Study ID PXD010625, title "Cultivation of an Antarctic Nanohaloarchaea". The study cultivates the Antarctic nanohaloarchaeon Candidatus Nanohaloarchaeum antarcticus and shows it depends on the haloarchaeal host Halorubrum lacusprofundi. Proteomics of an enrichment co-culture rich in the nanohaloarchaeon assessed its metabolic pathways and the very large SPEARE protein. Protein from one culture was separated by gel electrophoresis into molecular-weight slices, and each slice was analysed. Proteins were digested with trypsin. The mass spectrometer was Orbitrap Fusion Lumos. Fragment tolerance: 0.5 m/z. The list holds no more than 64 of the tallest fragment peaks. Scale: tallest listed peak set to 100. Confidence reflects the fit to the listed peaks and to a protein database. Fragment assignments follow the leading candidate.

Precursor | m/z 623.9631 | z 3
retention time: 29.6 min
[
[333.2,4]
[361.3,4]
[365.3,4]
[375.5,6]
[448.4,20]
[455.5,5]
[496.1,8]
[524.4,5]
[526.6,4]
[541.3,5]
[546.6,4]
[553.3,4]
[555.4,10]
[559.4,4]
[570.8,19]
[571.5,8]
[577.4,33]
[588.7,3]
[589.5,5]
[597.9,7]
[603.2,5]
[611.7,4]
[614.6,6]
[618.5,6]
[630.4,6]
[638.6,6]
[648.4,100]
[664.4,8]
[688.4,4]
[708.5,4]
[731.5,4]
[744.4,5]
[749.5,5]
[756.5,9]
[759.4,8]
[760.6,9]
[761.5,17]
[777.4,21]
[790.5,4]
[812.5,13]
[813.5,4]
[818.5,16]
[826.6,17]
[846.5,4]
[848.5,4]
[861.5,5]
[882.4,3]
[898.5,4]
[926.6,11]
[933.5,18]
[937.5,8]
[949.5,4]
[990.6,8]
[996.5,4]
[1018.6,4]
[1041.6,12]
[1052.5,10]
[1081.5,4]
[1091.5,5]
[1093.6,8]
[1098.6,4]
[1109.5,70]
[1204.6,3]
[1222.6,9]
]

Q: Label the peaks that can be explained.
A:
ion	m/z
y6	648.4
b11	1109.5
y5 or b6	577.4
b8	777.4
y4	448.4
y9	933.5
y7	761.5
y8	818.5
b11++	555.4
b10	1052.5
b12	1222.6
y10	1093.6
b7	664.4
b9	937.5
b8-H2O	759.4
y6-H2O	630.4
a8	749.5
b11-H2O	1091.5
y3	361.3
b17++	848.5
b4	365.3
b12-H2O	1204.6

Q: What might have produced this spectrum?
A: GIGHPDSIC[Carbamidomethyl]DGIAESVSR - 99%

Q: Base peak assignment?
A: The peak at m/z 648.4 belongs to y6, i.e. the last 6 residues (AESVSR), charge 1+.

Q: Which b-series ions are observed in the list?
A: b4, b7, b8, b9, b10, b11, b12 and b17.

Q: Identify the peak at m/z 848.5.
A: m/z 848.5 corresponds to b17++, i.e. the first 17 residues (GIGHPDSICDGIAESVS), charge 2+.